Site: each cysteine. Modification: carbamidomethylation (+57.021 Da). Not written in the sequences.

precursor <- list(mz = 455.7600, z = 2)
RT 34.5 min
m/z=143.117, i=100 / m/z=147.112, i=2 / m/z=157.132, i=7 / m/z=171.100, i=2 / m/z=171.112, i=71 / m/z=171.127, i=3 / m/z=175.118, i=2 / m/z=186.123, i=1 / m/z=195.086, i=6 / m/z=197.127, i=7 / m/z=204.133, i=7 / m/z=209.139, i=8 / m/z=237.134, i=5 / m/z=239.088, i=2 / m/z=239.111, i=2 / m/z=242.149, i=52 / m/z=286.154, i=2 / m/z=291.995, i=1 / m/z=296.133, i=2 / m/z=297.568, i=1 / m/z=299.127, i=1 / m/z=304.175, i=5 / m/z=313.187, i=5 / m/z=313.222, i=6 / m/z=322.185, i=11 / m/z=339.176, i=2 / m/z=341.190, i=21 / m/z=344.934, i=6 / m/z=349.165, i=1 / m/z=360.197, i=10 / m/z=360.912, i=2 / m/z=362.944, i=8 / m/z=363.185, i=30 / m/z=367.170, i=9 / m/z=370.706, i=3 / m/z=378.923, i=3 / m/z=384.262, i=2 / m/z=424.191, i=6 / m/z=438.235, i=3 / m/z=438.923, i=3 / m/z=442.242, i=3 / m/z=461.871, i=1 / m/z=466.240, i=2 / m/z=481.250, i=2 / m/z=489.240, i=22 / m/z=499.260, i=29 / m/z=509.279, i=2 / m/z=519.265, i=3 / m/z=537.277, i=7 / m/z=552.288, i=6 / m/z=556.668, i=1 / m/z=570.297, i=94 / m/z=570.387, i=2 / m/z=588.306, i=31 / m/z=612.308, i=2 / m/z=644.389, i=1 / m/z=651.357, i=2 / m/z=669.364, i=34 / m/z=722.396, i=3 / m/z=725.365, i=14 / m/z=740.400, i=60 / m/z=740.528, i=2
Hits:
  GIAVAGTHGK - 99%
Formula: C39H67N13O12
Theoretical neutral mass: 909.5032 Da
Precursor error: +2.4 ppm
Share of listed intensity explained: 69%
Bond coverage: 8 of 9
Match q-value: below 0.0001
Protein match: UDP-N-acetylmuramate--L-alanine ligase (murC, P61676)
Residues: 107-116
Species: Bdellovibrio bacteriovorus
Precursor neutral mass: 909.505 Da
Stretches of unproven order: G1-I2
Peak assignments: 147.112 (y1), 204.133 (y2), 341.190 (y3), 442.242 (y4), 499.260 (y5), 570.297 (y6), 669.364 (y7), 740.400 (y8), 370.706 (y8^2+), 171.112 (b2), 242.149 (b3), 186.123 (y2-H2O), 481.250 (y5-H2O), 552.288 (y6-H2O), 651.357 (y7-H2O), 722.396 (y8-H2O), 143.117 (a2), 195.086 (int(HG)), 239.111 (int(TH)), 296.133 (int(GTH)), 367.170 (int(AGTH))
Likely also present: ALHVEGQR (2+), giving 175.118 (y1), 322.185 (b3), 360.197 (y3), 489.240 (y4), 588.306 (y5), 725.365 (y6)

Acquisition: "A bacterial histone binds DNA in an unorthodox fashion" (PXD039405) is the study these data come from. Whole cell extracts or sucrose-gradient fractions digested with LysC/trypsin (iST PreOmics kit); nano-LC C18 with DMSO/formic acid gradients; data-dependent positive mode on Q Exactive (HCD) or LTQ Orbitrap Velos (CID); MaxQuant label-free quantification. Sample conditions: organism: Bdellovibrio bacteriovorus; material: cells; extract: whole cell extract; method: Q Exactive, HCD, 120 min gradient. enzyme=trypsin. Spectra were acquired by HCD fragmentation.